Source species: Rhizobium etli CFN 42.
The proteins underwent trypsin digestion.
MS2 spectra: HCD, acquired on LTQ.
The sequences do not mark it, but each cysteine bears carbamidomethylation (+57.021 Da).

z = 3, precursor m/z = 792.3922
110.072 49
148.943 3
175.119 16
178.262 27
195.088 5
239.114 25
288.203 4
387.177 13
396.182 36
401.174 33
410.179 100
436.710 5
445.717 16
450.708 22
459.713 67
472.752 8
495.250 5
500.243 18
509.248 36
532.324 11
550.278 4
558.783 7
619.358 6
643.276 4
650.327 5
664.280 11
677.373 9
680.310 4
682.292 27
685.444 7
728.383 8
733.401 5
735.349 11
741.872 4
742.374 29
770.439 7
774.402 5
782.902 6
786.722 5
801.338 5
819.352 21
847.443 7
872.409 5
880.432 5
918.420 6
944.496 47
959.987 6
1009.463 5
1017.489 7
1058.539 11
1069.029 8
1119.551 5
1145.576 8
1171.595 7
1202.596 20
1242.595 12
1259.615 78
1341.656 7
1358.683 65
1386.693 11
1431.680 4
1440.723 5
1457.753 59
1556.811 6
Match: HTGTGGGNHVVVGGSNPNNSPFLR (0.99)
Modified residues: none | Theoretical neutral mass: 2374.1527 Da | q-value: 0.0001 | Stretches of unproven order: G3-N8, P21-F22
Assigned peaks: 175.119 y(1), 288.203 y(2), 532.324 y(4), 619.358 y(5), 733.401 y(6), 847.443 y(7), 944.496 y(8), 472.752 y(8)²⁺, 1058.539 y(9), 1145.576 y(10), 1202.596 y(11), 1259.615 y(12), 1358.683 y(13), 1457.753 y(14), 1556.811 y(15), 1069.029 y(22)²⁺, 1119.551 y(23)²⁺, 239.114 b(2), 682.292 b(8), 819.352 b(9), 410.179 b(9)²⁺, 918.420 b(10), 459.713 b(10)²⁺, 1017.489 b(11), 509.248 b(11)²⁺, 558.783 b(12)²⁺, 1431.680 b(16), 1242.595 y(12)-NH3, 1341.656 y(13)-NH3, 1440.723 y(14)-NH3, 664.280 b(8)-H2O, 801.338 b(9)-H2O, 401.174 b(9)-H2O²⁺, 450.708 b(10)-H2O²⁺, 500.243 b(11)-H2O²⁺, 786.722 p-NH3³⁺, 110.072 immonium H